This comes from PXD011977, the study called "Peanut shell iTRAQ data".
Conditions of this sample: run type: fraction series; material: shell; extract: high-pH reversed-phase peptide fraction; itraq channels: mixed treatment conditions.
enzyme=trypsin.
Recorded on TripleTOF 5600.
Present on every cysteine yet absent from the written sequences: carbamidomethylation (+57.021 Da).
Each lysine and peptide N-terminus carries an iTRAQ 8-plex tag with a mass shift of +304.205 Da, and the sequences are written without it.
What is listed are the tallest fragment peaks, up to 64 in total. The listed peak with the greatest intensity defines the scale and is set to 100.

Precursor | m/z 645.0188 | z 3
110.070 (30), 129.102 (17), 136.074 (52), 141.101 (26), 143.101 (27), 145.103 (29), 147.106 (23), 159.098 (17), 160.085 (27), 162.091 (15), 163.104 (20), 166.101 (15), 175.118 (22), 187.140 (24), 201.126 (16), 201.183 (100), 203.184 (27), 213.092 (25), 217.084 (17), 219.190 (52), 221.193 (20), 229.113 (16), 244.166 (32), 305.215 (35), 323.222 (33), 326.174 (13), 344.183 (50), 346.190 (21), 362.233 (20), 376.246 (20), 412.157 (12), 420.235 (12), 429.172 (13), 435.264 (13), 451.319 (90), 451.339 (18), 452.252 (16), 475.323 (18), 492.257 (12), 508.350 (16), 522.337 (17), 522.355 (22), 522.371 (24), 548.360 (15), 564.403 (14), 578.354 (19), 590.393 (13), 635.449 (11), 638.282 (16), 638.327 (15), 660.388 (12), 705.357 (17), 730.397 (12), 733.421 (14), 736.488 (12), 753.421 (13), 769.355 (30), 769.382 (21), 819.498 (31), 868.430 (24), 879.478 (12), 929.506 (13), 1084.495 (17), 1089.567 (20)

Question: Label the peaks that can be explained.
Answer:
451.319  y1
522.355  y2
635.449  y3
736.488  y4
452.252  b1
769.355  b4
868.430  b5
1084.495  b7
705.357  b4-CH4SO
305.215  tag ion

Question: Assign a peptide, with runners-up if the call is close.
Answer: M[+15.9949]EGMVTDLTLAK, probability 0.90 or MEGM[+15.9949]VTDLTLAK, probability 0.05